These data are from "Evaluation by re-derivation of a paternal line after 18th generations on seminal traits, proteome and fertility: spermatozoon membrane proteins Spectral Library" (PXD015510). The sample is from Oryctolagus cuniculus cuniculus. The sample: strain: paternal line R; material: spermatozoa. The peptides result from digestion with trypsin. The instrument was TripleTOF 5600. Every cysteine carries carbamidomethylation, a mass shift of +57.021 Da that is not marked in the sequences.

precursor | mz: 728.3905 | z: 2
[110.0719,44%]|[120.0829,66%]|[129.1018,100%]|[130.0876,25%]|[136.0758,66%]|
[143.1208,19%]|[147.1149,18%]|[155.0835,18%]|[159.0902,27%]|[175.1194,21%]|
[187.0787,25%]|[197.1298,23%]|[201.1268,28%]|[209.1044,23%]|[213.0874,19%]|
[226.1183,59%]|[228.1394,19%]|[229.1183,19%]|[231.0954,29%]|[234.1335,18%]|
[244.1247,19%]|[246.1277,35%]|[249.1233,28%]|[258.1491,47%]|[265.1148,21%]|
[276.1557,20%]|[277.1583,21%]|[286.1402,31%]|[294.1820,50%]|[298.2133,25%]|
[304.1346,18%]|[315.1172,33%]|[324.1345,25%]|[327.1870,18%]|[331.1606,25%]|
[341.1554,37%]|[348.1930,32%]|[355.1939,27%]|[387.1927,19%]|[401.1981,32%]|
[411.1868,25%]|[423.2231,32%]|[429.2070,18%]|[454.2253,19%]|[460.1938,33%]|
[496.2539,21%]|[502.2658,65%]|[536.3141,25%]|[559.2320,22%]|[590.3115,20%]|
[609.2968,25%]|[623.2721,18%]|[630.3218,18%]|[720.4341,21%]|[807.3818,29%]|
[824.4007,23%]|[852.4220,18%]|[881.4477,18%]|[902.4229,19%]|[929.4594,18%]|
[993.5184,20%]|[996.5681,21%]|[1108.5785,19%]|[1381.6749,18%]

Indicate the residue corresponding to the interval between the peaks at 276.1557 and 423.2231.
The peaks are 147.0674 apart, matching phenylalanine (F) with residue mass 147.0684.

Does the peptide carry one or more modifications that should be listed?
No modification to report.

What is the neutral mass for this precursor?
Subtract 1.00728 from the m/z and multiply the result by 2: 1454.766 Da.

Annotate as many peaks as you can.
y1 +K (147.1149), y2 +E (276.1557), y3 +F (423.2231), y4 +I (536.3141), y6 +AL (720.4341), y8 +YL (996.5681), b3 +SDK (331.1606), b5 +EY (623.2721), b7 +LA (807.3818), y1-H2O (129.1018), y1-NH3 (130.0876), y2-H2O (258.1491), y9-NH3 (1108.5785), int(LAL) (298.2133), int(YLA) (348.1930), imm F (120.0829), imm Y (136.0758)

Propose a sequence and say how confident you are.
SDKEYLALIFEK - 0.99

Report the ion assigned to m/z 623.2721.
m/z 623.2721 is labelled b5, which refers to the first 5 residues (SDKEY), charge 1+.

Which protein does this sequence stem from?
Sulfhydryl oxidase (QSOX1, G1SND0), residues 179 to 190.